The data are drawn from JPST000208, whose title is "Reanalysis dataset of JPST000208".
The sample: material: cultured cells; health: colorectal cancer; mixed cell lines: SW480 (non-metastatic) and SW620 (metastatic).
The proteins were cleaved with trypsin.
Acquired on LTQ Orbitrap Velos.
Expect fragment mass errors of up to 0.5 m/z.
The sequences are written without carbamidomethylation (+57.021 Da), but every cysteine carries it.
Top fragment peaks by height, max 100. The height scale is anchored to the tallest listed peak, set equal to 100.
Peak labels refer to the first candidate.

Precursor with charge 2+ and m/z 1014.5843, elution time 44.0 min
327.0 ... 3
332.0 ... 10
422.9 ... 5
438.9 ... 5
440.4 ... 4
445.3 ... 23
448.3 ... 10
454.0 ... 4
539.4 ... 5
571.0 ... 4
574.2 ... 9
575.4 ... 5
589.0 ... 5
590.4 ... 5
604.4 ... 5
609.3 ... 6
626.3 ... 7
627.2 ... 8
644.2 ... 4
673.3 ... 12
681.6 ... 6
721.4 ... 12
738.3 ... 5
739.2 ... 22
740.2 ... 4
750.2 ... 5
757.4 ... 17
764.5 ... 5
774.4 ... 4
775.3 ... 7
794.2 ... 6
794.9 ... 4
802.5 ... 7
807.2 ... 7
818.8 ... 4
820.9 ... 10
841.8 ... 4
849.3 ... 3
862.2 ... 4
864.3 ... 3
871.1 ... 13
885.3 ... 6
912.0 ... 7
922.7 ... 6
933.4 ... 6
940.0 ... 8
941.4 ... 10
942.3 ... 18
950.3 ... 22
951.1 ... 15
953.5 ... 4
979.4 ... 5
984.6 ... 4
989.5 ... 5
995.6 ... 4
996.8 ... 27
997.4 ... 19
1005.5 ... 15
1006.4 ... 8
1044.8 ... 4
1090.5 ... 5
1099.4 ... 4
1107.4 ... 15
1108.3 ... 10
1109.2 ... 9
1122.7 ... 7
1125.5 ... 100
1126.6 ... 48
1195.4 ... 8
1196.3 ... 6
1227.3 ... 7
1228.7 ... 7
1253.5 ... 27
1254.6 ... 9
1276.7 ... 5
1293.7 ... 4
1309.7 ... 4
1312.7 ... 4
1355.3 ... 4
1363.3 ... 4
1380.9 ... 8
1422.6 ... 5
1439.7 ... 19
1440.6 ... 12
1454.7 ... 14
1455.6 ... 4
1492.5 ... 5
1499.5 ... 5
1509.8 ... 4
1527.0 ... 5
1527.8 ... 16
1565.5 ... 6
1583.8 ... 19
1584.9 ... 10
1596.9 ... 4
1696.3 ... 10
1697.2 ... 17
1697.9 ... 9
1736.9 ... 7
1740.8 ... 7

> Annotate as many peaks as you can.
ion	m/z
y3	332.0
y4	445.3
y5	574.2
y6	673.3
y10	1125.5
y11	1253.5
y12	1439.7
y14++	820.9
y15	1740.8
y15++	871.1
b7	775.3
b10	1099.4
b13	1454.7
b14	1583.8
b17++	941.4
y10-H2O	1107.4
y12-NH3	1422.6
y13-NH3	1509.8
b7-H2O	757.4
b8-H2O	885.3
b16-NH3	1736.9
precursor-H2O++	1005.5
y10-H2O 13C	1108.3
y10 13C	1126.6
y11 13C	1254.6
y12 13C	1440.6
b13 13C	1455.6
b14 13C	1584.9

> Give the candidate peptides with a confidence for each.
STVTLSWKPVQKVEIGQK, 99%

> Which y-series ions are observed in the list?
y3, y4, y5, y6, y10, y11, y12, y14 and y15.